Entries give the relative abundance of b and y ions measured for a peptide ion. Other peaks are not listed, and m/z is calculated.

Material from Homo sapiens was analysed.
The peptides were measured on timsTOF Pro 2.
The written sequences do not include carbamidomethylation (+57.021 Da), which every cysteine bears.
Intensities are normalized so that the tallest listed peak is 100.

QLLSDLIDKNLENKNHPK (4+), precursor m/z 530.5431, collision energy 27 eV
355.234 (90) b3
495.267 (100) y4
623.362 (17) y5
737.405 (45) y6
866.448 (17) y7

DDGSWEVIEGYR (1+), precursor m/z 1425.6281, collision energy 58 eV
395.204 (100) y3
736.399 (79) y6
1195.574 (33) y10
1251.516 (75) b11
1310.601 (40) y11

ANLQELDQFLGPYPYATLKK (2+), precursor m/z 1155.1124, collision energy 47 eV
669.357 (43) b6
784.384 (20) b7
820.493 (51) y7
912.442 (100) b8
1137.630 (45) y10
1250.714 (20) y11

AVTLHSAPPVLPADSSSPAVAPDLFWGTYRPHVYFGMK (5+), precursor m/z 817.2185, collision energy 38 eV
278.153 (46) y2
335.175 (42) y3
389.216 (60) b8 2+
437.743 (20) b9 2+
482.243 (55) y4
487.277 (100) b10 2+
522.303 (74) b5
592.345 (32) b12 2+
609.336 (63) b6
645.307 (56) y5
680.373 (89) b7
699.853 (40) y11 2+
728.364 (84) y12 2+
744.375 (18) y6
777.425 (49) b8
821.403 (8) y13 2+
874.478 (41) b9
894.938 (74) y14 2+
951.480 (20) y15 2+
973.547 (66) b10
985.023 (8) b21 2+
1008.993 (25) y16 2+
1057.520 (53) y17 2+
1086.631 (34) b11
1093.038 (44) y18 2+
1142.572 (8) y19 2+
1178.091 (22) y20 2+
1226.617 (31) y21 2+
1270.133 (22) y22 2+
1313.649 (17) y23 2+
1450.197 (60) y26 2+
1456.779 (9) b15
1498.724 (17) y27 2+
1641.799 (8) y13

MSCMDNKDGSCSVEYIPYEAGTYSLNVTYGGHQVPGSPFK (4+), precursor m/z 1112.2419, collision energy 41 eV
391.234 (9) y3
555.788 (25) y11 2+
563.702 (31) b10 2+
625.178 (31) b5
632.340 (16) y6
643.717 (13) b11 2+
736.767 (8) b13 2+
801.289 (37) b14 2+
867.316 (33) b7
882.820 (71) b15 2+
894.457 (6) y17 2+
939.362 (31) b16 2+
1055.024 (17) y20 2+
1090.542 (38) y21 2+
1110.569 (17) y11
1126.396 (6) b10
1169.460 (9) b20 2+
1236.595 (27) y23 2+
1285.122 (100) y24 2+
1286.427 (13) b11
1341.664 (16) y25 2+
1373.459 (14) b12
1423.195 (30) y26 2+
1472.527 (16) b13
1487.717 (6) y27 2+
1537.251 (28) y28 2+
1580.767 (33) y29 2+

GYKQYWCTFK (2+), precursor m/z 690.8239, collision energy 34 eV
349.187 (62) b3
395.229 (52) y3
477.246 (33) b4
555.260 (60) y4
640.309 (100) b5
741.339 (34) y5
904.402 (74) y6
1032.461 (85) y7
1160.556 (34) y8

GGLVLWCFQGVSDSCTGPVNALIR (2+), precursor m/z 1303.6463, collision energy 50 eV
327.203 (15) b4
401.287 (77) y3
440.287 (15) b5
586.367 (27) y5
626.366 (41) b6
839.510 (56) y8
1118.545 (15) b10
1187.620 (52) y11
1217.614 (36) b11
1304.646 (100) b12
1389.679 (14) y13
1666.735 (30) b15